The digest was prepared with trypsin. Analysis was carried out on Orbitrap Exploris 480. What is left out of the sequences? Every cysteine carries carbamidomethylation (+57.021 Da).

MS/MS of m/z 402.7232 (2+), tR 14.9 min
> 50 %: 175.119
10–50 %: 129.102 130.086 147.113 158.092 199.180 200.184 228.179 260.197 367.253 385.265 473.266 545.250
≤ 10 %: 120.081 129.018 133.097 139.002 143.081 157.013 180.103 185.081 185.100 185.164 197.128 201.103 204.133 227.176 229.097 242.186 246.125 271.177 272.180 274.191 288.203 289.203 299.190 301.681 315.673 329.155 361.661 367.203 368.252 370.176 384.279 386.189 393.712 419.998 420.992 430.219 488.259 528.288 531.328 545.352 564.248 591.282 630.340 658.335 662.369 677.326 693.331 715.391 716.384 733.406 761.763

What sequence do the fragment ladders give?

Precursor at m/z 402.7232 and 2+, hence neutral mass 803.432 Da.

In the y series, reading runs from the C-terminus and begins at water plus a proton (19.018):
y1 147.113: +128.095 = K
y2 260.197: +113.084 = L/I
y4 531.328: +271.131 = a gap that fits D + R (order open)
y5 662.369: +131.041 = M
y6 733.406: +71.037 = A
Gap between the last y ion and the whole peptide (MH+): 71.03 = A

b series, reading in from the N-terminus, initial value a proton (1.007):
b2 143.081: +142.074 = tentatively A + A
b4 430.219: +287.138 = a gap that fits M + R, or T + W (order open)
b5 545.250: +115.031 = D
b6 658.335: +113.085 = L/I
Whole peptide (MH+, less water) minus the last b ion: 128.09 = K

Given the precursor mass, the b ion at 430.219 and the y ion at 531.328 break bonds that are 156.10 apart: R

Assigned peptide AAMRDIK, theoretical mass 803.432 Da. Note that the steps do not separate L from I.

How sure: near certain, 99%
Fragment assignments: y1-18 (129.102), y1-17 (130.086), b2 (143.081), y1 (147.113), y2-18 (242.186), a3 (246.125), y2 (260.197), y6^2 (367.203), parent-18^2 (393.712), b4 (430.219), y4 (531.328), b5 (545.250), a6 (630.340), b6 (658.335), y5 (662.369), y6-18 (715.391), y6-17 (716.384), y6 (733.406)